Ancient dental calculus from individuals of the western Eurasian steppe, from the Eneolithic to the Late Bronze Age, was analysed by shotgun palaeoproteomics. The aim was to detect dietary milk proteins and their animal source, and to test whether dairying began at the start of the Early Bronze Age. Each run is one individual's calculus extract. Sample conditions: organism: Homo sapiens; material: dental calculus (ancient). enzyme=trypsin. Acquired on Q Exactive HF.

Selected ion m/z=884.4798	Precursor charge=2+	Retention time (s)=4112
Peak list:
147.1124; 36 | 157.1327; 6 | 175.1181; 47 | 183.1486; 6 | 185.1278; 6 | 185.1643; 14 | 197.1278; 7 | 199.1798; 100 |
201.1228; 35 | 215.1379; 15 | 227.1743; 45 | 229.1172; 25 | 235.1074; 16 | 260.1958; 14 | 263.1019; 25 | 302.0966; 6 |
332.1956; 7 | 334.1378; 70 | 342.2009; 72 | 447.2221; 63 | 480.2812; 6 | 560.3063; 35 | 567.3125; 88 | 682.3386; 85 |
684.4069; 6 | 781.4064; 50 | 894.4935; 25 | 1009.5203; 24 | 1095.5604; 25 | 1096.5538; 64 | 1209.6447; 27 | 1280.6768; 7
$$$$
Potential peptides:
* LIDFALSNIVN[+0.9840]SGYLK: firm
Precursor mass error: -0.2 ppm; Bonds covered: 11 of 15; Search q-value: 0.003; Measured neutral mass: 1766.945 Da; Stretches of unproven order: F4-A5, S7-N8, G13-Y14
Fragment ions: 199.1798 [a2], 567.3125 [y5], 682.3386 [y6], 342.2009 [b3], 334.1378 [int. DFA], 447.2221 [int. IDFA], 781.4064 [y7], 227.1743 [b2], 147.1124 [y1], 201.1228 [int. LS], 560.3063 [b5], 1095.5604 [y10], 229.1172 [int. ID], 263.1019 [int. DF], 894.4935 [y8], 235.1074 [int. DF-CO], 260.1958 [y2], 332.1956 [int. FAL], 185.1278 [int. AL], 480.2812 [y4], 157.1327 [int. AL-CO]